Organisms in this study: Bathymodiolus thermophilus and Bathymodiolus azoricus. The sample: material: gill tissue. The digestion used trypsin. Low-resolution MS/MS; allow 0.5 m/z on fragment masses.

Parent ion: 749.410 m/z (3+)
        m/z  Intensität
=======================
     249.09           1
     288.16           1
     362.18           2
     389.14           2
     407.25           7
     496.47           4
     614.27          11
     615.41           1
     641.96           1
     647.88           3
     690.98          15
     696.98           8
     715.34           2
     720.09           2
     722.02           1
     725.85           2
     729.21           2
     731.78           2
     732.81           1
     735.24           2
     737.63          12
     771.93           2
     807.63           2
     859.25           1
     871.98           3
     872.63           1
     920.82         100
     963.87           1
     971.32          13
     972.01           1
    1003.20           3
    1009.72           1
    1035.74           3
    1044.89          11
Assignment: ASFTPEALAENIVALMEALKK
ID confidence: very likely
Calculated monoisotopic mass: 2245.2028 Da
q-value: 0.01
Peak labels:
ion	m/z
b(4)	407.25
y(17)+++ or b(12)-H2O++	614.27
y(18)+++	647.88
y(19)-H2O+++	690.98
y(19)+++	696.98
y(13)++	715.34
y(14)++	771.93
y(16)++	871.98
y(17)++	920.82
y(18)++	971.32
y(19)-H2O++	1035.74
y(19)++	1044.89